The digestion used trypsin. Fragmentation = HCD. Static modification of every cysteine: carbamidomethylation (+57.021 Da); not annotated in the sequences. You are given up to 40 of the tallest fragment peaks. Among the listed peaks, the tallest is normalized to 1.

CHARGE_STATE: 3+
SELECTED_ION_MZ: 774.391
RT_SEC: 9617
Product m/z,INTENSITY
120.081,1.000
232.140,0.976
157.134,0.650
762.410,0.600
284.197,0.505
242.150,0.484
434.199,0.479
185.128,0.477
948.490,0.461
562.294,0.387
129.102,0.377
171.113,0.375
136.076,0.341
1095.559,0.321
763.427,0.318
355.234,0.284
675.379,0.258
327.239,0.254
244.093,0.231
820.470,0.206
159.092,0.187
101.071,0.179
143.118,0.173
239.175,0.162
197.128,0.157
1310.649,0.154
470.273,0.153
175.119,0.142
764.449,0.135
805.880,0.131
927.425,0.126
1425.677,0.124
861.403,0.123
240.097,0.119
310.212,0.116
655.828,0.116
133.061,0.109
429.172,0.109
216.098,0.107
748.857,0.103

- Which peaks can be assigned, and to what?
  120.081 imm. F; 232.140 y2; 157.134 internal LA-CO; 762.410 y7; 284.197 b3; 242.150 internal GLA; 434.199 y4; 185.128 internal LA; 948.490 y8; 562.294 y5; 171.113 b2; 1095.559 y9; 355.234 b4; 675.379 y6; 327.239 a4; 244.093 internal DQ; 159.092 imm. W; 101.071 imm. Q; 143.118 a2; 1310.649 y11; 175.119 y1; 805.880 y14²⁺; 927.425 y16²⁺; 1425.677 y12; 861.403 y15-NH3²⁺; 655.828 y11²⁺; 429.172 internal DQNA; 216.098 internal SQ; 748.857 y13²⁺

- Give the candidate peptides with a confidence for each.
  LGLALDQNADSQFWSLKSDGR
Conf.: 99%

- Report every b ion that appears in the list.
  b2, b3 and b4.

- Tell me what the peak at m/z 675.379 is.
  For m/z 675.379, the assignment is y6: the last 6 residues (LKSDGR), charge 1+.

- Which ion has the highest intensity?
  Identity of m/z 120.081: imm. F - the immonium ion of phenylalanine.